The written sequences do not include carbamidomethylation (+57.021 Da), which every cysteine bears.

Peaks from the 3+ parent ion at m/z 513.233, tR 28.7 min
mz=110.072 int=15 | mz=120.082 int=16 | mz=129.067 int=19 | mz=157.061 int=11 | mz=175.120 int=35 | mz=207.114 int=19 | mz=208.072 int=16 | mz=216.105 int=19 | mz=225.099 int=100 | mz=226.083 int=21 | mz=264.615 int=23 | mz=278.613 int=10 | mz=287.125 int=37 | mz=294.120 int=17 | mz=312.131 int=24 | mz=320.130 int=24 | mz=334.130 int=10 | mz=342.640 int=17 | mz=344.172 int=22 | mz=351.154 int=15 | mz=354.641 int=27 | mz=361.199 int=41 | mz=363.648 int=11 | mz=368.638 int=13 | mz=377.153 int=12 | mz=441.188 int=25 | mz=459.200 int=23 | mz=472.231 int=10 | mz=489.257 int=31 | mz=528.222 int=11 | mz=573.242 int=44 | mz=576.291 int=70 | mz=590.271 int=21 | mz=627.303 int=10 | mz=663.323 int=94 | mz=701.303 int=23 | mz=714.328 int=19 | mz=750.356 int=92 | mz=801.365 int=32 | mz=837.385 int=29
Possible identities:
1. SHSFNQSSSSQWR	99%
Explained intensity: 71%
Protein: RNA-binding protein 7 (RBM7, Q9Y580)
Residues: 178-190
Taxon: Homo sapiens
Order not fixed by the main ion series: S1-H2
Interpreted peaks: 175.120 = y1 | 361.199 = y2 | 489.257 = y3 | 576.291 = y4 | 663.323 = y5 | 750.356 = y6 | 837.385 = y7 | 225.099 = b2 | 312.131 = b3 | 459.200 = b4 | 573.242 = b5 | 287.125 = b5²⁺ | 701.303 = b6 | 351.154 = b6²⁺ | 344.172 = y2-NH3 | 472.231 = y3-NH3 | 294.120 = b3-H2O | 441.188 = b4-H2O | 278.613 = b5-NH3²⁺ | 342.640 = b6-NH3²⁺ | 110.072 = imm(H) | 120.082 = imm(F)

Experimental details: The sample was prepared from Homo sapiens. Fragmentation used: HCD.